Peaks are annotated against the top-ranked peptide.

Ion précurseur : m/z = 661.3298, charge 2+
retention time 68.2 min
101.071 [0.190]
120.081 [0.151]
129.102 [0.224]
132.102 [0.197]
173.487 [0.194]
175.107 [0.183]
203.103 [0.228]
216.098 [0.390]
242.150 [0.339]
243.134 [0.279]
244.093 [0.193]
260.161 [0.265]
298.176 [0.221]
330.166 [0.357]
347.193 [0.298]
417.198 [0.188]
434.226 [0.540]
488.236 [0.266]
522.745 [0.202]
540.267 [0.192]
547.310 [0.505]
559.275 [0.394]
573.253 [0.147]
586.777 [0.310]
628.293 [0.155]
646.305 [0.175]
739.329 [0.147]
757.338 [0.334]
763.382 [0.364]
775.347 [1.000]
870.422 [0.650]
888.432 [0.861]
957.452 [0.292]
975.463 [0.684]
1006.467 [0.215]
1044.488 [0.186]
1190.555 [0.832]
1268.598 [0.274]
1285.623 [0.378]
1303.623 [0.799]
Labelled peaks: 132.10 [y1], 260.16 [y2], 347.19 [y3], 434.23 [y4], 547.31 [y5], 763.38 [y7], 1006.47 [y9], 203.10 [b2], 559.28 [b5], 646.31 [b6], 775.35 [b7], 888.43 [b8], 975.46 [b9], 1190.56 [b11], 242.15 [y2-H2O], 243.13 [y2-NH3], 330.17 [y3-NH3], 417.20 [y4-NH3], 298.18 [b3-H2O], 628.29 [b6-H2O], 757.34 [b7-H2O], 870.42 [b8-H2O], 957.45 [b9-H2O], 1044.49 [b10-H2O], 175.11 [a2], 216.10 [internal QS], 244.09 [internal DQ], 101.07 [imm. Q]
Peptide: TTIDQSELSSQL
Estimated confidence: 99%
Could also be: none found
Mods: none; Formula: C54H92N14O24; Calculated monoisotopic mass: 1320.6409 Da; Precursor mass error: +3.1 ppm; Matched intensity: 76%; Bonds covered: 9 of 11; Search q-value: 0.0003; From protein: TOX high mobility group box family member 4 (TOX4, O94842); Organism: Homo sapiens

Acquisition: Sample source (organism): Homo sapiens. A protease was not used on the sample before the peptides were measured. MS used: Orbitrap Fusion.